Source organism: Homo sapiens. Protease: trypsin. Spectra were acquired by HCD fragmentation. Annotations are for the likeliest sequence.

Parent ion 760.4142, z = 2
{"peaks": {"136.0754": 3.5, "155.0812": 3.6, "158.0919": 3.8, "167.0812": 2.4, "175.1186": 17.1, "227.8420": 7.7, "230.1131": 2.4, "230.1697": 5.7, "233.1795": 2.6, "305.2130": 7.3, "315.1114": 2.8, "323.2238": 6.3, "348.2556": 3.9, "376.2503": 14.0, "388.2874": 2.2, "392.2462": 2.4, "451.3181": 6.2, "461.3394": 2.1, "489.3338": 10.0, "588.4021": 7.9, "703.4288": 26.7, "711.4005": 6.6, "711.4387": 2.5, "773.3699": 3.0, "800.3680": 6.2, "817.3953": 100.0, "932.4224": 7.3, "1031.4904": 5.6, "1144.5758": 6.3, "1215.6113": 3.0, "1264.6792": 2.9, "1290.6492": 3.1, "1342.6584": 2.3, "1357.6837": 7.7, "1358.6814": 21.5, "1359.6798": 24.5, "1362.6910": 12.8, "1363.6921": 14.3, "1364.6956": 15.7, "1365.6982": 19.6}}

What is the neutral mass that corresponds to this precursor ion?
Computed: 1518.814 Da. Method: (m/z − 1.00728) × 2.

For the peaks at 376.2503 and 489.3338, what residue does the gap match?
The gap amounts to 113.0835; the matching residue is leucine or isoleucine (L/I) at residue mass 113.0841.

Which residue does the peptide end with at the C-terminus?
Arginine, R.

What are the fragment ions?
y1 = 175.1186 | y7 = 817.3953 | y8 = 932.4224 | y9 = 1031.4904 | y10 = 1144.5758 | b1 = 376.2503 | b2 = 489.3338 | b3 = 588.4021 | b4 = 703.4288 | y1-17 = 158.0919 | y7-17 = 800.3680 | a1 = 348.2556 | a2 = 461.3394 | int GP = 155.0812 | int TQ = 230.1131 | int GPC(cam) = 315.1114 | cleaved tag = 305.2130

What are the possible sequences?
(tmtpro)-ALVDGPC(cam)TQVR, firm, 99%

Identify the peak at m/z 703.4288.
m/z 703.4288 is labelled b4, which refers to the first 4 residues (ALVD), charge 1+.

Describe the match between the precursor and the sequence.
The m/z calculates to 760.4147, so the error is -0.7 ppm.

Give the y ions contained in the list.
y1, y7, y8, y9 and y10.

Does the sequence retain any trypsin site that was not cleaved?
No site was missed.